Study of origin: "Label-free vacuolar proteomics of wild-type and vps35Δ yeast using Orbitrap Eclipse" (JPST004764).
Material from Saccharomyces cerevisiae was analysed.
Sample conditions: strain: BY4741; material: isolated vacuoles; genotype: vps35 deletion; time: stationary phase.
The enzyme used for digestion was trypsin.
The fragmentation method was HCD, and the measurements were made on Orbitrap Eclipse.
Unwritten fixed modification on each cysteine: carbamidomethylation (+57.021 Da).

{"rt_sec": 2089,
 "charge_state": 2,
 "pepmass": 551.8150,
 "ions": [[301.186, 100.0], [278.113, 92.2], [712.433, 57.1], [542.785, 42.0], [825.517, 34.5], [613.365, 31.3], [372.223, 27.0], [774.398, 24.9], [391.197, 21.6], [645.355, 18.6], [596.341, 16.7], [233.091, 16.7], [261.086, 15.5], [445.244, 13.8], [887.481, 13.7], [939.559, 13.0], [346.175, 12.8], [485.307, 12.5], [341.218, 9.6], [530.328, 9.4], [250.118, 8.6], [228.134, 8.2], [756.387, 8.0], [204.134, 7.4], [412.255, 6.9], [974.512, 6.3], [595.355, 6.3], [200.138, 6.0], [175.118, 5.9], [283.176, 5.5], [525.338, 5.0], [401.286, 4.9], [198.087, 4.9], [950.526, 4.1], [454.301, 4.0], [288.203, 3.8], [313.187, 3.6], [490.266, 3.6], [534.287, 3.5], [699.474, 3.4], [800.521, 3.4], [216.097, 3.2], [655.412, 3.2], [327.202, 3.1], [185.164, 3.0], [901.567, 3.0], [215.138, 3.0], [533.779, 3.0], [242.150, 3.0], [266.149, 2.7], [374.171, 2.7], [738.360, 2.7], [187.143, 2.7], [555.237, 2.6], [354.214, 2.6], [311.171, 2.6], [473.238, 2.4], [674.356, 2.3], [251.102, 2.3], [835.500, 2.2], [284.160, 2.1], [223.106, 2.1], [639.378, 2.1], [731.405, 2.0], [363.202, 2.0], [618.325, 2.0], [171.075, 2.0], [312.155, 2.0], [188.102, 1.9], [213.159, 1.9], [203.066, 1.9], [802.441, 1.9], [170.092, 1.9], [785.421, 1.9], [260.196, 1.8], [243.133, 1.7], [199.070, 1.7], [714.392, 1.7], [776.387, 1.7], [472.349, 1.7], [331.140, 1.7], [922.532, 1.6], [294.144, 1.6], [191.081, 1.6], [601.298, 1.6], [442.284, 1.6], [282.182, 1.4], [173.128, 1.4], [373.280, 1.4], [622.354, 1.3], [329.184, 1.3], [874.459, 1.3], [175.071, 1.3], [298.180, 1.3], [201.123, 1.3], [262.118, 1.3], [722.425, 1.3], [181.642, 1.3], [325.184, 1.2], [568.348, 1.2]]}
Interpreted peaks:
- internal-IV-CO, 185.164
- internal-NI-CO, 200.138
- y2, 204.134
- internal-IV, 213.159
- internal-NI, 228.134
- internal-QL, 242.150
- a2, 250.118
- b2-NH3, 261.086
- b2, 278.113
- internal-LAP, 282.182
- y3-H2O, 283.176
- y3-NH3, 284.160
- y3, 301.186
- internal-QLA, 313.187
- internal-NIV, 327.202
- internal-IVQ, 341.218
- y4-H2O, 354.214
- a3, 363.202
- y4, 372.223
- b3-NH3, 374.171
- b3, 391.197
- internal-VQLA, 412.255
- internal-IVQL, 454.301
- b4-NH3, 473.238
- y5, 485.307
- b4, 490.266
- y6-NH3, 596.341
- b5-NH3, 601.298
- y6, 613.365
- b5, 618.325
- y7, 712.433
- b6, 731.405
- b7-NH3, 785.421
- b7, 802.441
- y8, 825.517
- y9-NH3, 922.532
- y9, 939.559
Best match: YNIVQLAPGK (confidence 0.99)
Chemical formula: C51H83N13O14; Error: -2.5 ppm; Backbone bonds with an ion: 8 of 9; From protein: Guanine nucleotide exchange factor SRM1 (SRM1, P21827); Organism: Saccharomyces cerevisiae
Probable second peptide in the scan: QSIEDELIR, charge 2, m/z 551.79; its peaks: y1 175.118, b2 216.097, y2 288.203, b3 329.184, y3 401.286, y4 530.328, y5 645.355, y6 774.398, y7 887.481, y8 974.512